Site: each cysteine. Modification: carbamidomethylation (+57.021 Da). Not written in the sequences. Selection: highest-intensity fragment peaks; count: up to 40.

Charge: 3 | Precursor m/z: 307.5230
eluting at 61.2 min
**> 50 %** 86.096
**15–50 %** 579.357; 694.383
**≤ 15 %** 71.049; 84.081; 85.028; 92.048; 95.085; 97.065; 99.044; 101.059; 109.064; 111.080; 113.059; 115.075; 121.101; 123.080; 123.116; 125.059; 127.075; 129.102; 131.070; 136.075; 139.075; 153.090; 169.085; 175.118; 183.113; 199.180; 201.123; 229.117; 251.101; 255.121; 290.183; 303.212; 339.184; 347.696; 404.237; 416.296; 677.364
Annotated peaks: {"y1": 175.118, "y2": 303.212, "y3": 416.296, "y4": 579.357, "y4 2+": 290.183, "y5": 694.383, "y5 2+": 347.696, "y6 2+": 404.237, "y5-NH3": 677.364, "y5-NH3 2+": 339.184, "a2": 199.180, "ID-CO internal": 201.123, "ID internal": 229.117, "immonium K-NH3": 84.081, "immonium L/I": 86.096, "immonium Y": 136.075}
Putative peptide: IIDYIKR
Confidence in the match: 0.25
Other possibilities: LLDYIKR - 0.25; LLDYLKR - 0.25; IIDYLKR - 0.25
The sequence fits with Ile and with Leu.
Precursor neutral mass: 919.547 Da

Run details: Seawater sequentially filtered (10, 3, 0.2 µm); 0.2 µm filter proteins extracted, TCA precipitated, SDS-PAGE separated into 20 gel slices, in-gel trypsin digestion; label-free LC-MS/MS on Q Exactive. Sample details: organism: bacterioplankton community (unclassified bacteria); material: seawater, 0.2-3 µm filter fraction (free-living bacteria); setting: coastal North Sea, 1 m depth, spring phytoplankton bloom; time: sampling day 7; time of day: 9 pm (late); fraction: gel slice 19. The proteins underwent trypsin digestion. Instrument used: Q Exactive. Fragmentation used: HCD.